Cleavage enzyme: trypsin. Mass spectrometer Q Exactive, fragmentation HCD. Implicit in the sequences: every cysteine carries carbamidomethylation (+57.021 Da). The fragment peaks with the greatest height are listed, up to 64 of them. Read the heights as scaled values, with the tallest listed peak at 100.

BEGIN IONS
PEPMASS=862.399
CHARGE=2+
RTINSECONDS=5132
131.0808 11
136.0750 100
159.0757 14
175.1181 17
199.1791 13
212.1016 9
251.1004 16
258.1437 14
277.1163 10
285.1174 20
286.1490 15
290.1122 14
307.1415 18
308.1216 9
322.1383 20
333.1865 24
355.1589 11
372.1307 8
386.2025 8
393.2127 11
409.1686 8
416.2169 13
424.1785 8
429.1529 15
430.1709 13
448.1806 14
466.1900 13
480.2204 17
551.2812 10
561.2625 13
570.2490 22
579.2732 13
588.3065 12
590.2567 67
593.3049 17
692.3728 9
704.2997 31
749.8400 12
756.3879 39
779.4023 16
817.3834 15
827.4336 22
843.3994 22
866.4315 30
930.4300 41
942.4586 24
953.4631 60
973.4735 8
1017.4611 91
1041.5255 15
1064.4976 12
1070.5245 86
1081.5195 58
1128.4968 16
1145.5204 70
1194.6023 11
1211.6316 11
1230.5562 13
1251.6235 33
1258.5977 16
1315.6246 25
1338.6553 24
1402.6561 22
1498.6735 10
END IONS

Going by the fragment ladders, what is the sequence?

The 2+ precursor at m/z 862.399 corresponds to a neutral mass of 1722.783 Da.

The y-ion series, read from the C-terminus, with a start of 19.018 (water plus a proton):
y1 175.1181: +156.1003 = R
y3 333.1865: +158.0684 = maybe A + S, or G + T; order not shown
y4 480.2204: +147.0339 = M(+15.99)
y5 593.3049: +113.0845 = L/I
y7 843.3994: +250.0945 = maybe S + Y; order not shown
y8 930.4300: +87.0306 = S
y9 1017.4611: +87.0311 = S
y10 1145.5204: +128.0593 = Q
y11 1258.5977: +113.0773 = L/I
y12 1315.6246: +57.0269 = G
y13 1402.6561: +87.0315 = S
From the last y ion to the whole peptide (MH+): 321.13 = a gap that this step does not resolve

The b ions, taken from the N-terminus, build up from a proton (1.007):
b2 159.0757: +158.0684 = maybe A + S, or G + T; order not shown
b3 322.1383: +163.0626 = Y
b4 409.1686: +87.0303 = S
b5 466.1900: +57.0214 = G
b6 579.2732: +113.0832 = L/I

Reading, N- to C-terminus: [158.0684]YSGLQSS[250.0945]LM(+15.99)[158.0684]R (unresolved stretches are given as masses). Read L as L or I.

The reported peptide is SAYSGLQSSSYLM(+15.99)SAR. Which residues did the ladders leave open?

- SA: calculated 158.069, observed 158.0684
- SY: calculated 250.095, observed 250.0945
- SA: calculated 158.069, observed 158.0684
Whole peptide: calculated 1722.788 Da, measured 1722.783.

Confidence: very high
Peaks accounted for: 175.1181 (y1+), 333.1865 (y3+), 480.2204 (y4+), 593.3049 (y5+), 843.3994 (y7+), 930.4300 (y8+), 1017.4611 (y9+), 1145.5204 (y10+), 1258.5977 (y11+), 1315.6246 (y12+), 1402.6561 (y13+), 159.0757 (b2+), 322.1383 (b3+), 409.1686 (b4+), 466.1900 (b5+), 579.2732 (b6+), 692.3728 (y6-CH4SO+), 779.4023 (y7-CH4SO+), 866.4315 (y8-CH4SO+), 953.4631 (y9-CH4SO+), 1081.5195 (y10-CH4SO+), 1128.4968 (y10-NH3+), 1194.6023 (y11-CH4SO+), 1251.6235 (y12-CH4SO+), 1338.6553 (y13-CH4SO+), 448.1806 (b5-H2O+), 561.2625 (b6-H2O+), 131.0808 (a2+), 551.2812 (a6+), 251.1004 (YS internal), 258.1437 (SGL internal), 290.1122 (YSG-H2O internal), 308.1216 (YSG internal), 386.2025 (SGLQ internal), 136.0750 (imm Y)